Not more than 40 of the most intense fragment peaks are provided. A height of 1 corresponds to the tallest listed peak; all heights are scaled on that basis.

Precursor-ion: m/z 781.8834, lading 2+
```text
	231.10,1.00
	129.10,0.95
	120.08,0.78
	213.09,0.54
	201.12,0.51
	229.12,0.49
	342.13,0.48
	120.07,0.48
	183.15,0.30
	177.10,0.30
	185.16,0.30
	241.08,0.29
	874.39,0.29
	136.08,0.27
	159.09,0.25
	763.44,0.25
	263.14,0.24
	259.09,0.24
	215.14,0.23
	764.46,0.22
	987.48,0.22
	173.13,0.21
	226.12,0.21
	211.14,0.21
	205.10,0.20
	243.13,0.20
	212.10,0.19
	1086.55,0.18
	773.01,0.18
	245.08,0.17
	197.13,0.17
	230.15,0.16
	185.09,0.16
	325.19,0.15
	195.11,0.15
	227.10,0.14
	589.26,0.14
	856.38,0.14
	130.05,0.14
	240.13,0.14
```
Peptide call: ISDDWKEIVVEET
P(correct): 80%
Also possible: other (20%)
Precursor neutral mass: 1561.752 Da
Marked peaks:
- y(1), 120.07
- immonium W, 159.09
- a(2), 173.13
- b(2), 201.12
- y(2)-18, 231.10
- b(7)-18, 856.38
- b(7), 874.39
- b(8), 987.48
- b(9), 1086.55

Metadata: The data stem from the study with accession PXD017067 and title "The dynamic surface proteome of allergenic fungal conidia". The study profiles surface-exposed and secreted proteins of allergenic fungal conidia by trypsin shaving, comparing the Aspergillus fumigatus surface proteome across growth temperatures and germination stages, and extends the comparison to Alternaria alternata, Penicillium rubens and Cladosporium herbarum. Conditions of this sample: organism: Alternaria alternata; material: resting conidia. The peptides come from proteins digested with trypsin. Data were collected on Q Exactive.